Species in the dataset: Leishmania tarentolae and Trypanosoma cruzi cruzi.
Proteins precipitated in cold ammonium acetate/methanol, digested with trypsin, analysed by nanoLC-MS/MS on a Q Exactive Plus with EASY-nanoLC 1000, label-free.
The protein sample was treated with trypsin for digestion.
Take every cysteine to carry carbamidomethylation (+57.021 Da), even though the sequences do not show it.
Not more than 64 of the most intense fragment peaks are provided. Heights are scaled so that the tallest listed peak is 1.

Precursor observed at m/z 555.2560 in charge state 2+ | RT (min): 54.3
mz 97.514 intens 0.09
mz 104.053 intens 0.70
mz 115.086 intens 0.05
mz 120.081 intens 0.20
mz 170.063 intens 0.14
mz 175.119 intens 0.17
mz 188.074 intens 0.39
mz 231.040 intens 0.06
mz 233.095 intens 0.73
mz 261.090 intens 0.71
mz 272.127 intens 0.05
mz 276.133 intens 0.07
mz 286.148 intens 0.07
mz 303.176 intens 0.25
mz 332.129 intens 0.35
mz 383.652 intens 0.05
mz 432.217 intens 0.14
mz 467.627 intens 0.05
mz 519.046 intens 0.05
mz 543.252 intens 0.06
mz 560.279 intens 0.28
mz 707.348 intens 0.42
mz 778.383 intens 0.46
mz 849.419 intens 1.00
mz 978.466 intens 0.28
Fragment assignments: 104.053 is immonium M; 120.081 is immonium F; 175.119 is y(1); 233.095 is a(2); 261.090 is b(2); 272.127 is y(4)-NH3++; 276.133 is internal FQ; 286.148 is y(2)-NH3; 303.176 is y(2); 332.129 is b(3); 432.217 is y(3); 543.252 is y(4)-NH3; 560.279 is y(4); 707.348 is y(5); 778.383 is y(6); 849.419 is y(7); 978.466 is y(8)
Assignment: MEAAFQEQR (confident, 99%)
PTMs: none
Calculated monoisotopic mass: 1108.4971 Da
Precursor error: +0.3 ppm
Matched intensity: 87%
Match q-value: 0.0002
Neutral mass: 1108.497 Da
Residues the ladder does not order: none